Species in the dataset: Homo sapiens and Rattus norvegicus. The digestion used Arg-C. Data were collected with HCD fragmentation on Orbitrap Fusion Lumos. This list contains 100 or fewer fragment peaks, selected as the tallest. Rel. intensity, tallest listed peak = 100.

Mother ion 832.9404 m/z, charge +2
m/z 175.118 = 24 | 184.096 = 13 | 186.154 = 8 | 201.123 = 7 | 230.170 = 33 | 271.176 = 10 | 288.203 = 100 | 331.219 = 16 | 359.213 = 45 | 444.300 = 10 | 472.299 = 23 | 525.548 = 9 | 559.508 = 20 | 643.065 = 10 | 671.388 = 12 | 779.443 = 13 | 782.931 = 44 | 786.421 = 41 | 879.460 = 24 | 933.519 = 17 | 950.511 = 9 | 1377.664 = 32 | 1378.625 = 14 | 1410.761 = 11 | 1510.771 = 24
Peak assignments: y(2) at 288.203; b(1) at 359.213; b(5) at 786.421; whole tag at 230.170; b(9) at 1377.664; y(6) at 879.460; y(1) at 175.118; b(2) at 472.299; a(1) at 331.219; b(4) at 671.388; y(2)-NH3 at 271.176; a(2) at 444.300
Match: [TMT6plex]-EIAQDFK[Succinyl]TDLR
Match confidence: good
Modified residues: a TMT 6/10/11-plex tag on the N-terminus and succinylation on K7 | Formula: C70[13C]4H118N17[15N]O25 | Calculated monoisotopic mass: 1663.8620 Da | Precursor mass error: +2.5 ppm | Backbone bonds with an ion: 6 of 10 | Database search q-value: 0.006 | Measured neutral mass: 1663.866 Da | Order not fixed by the main ion series: A3-Q4, F6-D9